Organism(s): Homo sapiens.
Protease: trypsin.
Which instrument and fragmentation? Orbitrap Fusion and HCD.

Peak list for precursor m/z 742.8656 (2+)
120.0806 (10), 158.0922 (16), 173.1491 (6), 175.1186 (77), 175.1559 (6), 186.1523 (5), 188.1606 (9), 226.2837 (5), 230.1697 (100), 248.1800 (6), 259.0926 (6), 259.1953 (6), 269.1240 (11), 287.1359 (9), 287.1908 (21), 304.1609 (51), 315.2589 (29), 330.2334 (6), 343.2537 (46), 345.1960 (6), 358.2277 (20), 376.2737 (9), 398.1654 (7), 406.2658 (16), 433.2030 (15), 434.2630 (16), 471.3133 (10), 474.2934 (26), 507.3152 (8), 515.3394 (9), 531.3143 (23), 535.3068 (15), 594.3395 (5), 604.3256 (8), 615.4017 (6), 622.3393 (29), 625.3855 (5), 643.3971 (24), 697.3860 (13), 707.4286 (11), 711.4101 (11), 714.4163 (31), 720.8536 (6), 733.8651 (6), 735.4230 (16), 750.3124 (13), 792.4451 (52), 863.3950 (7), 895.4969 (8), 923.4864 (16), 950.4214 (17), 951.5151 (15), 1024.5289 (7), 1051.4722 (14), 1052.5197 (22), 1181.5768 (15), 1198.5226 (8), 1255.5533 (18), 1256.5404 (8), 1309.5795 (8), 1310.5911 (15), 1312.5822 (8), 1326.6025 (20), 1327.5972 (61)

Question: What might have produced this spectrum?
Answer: (tmt)-GFTSLGMEEER
Certainty: very high, 99%

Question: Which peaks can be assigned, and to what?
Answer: 120.0806 = imm(F) | 158.0922 = y1-17 | 175.1186 = y1 | 230.1697 = intact tag | 259.0926 = int EE | 259.1953 = a1 | 287.1359 = y2-17 | 287.1908 = b1 | 304.1609 = y2 | 406.2658 = a2 | 433.2030 = y3 | 434.2630 = b2 | 507.3152 = a3 | 535.3068 = b3 | 594.3395 = a4 | 604.3256 = b4-18 | 622.3393 = b4 | 707.4286 = a5 | 733.8651 = precursor-18^2 | 735.4230 = b5 | 750.3124 = y6 | 792.4451 = b6 | 863.3950 = y7 | 923.4864 = b7 | 950.4214 = y8 | 1024.5289 = a8 | 1051.4722 = y9 | 1052.5197 = b8 | 1181.5768 = b9

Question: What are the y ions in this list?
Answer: y1, y2, y3, y6, y7, y8 and y9.